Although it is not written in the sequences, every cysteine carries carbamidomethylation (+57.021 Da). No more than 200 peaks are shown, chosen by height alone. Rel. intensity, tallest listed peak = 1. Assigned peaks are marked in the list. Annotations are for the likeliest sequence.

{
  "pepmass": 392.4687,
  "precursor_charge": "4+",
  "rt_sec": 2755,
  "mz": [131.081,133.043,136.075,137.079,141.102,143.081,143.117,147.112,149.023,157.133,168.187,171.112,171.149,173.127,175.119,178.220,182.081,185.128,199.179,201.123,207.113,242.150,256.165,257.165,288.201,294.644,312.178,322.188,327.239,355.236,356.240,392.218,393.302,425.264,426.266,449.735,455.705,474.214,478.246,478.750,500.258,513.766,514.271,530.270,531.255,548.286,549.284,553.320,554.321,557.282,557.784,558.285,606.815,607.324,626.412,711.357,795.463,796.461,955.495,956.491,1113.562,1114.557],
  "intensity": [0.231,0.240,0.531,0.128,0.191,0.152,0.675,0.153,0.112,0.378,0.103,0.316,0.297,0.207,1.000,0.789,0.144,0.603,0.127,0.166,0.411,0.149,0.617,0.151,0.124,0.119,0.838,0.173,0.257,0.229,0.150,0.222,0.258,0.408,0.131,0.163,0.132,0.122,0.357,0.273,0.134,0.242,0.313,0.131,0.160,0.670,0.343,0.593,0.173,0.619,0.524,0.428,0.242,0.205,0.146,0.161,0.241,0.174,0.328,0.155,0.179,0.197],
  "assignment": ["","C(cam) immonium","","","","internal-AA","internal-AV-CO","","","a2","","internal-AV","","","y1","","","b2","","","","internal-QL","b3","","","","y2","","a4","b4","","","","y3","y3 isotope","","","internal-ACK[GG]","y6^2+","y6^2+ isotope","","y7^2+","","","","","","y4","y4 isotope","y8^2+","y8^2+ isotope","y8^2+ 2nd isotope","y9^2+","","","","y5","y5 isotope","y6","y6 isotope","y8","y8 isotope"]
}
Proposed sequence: LAAVVSACK[GG]QLHR
Reliability: almost certain, 99%
Chemical formula: C66H115N23O19S
Theoretical neutral mass: 1565.8460 Da
Backbone bonds with an ion: 11 of 12
From protein: DNA-dependent protein kinase catalytic subunit (PRKDC, P78527)
Residues: 1448-1460
Species: Homo sapiens
Precursor neutral mass: 1565.846 Da
Order not fixed by the main ion series: L1-A2

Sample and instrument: The sample material stems from Homo sapiens. Digestion of the proteins employed trypsin. Note that the data were acquired on Orbitrap Fusion Lumos with HCD fragmentation.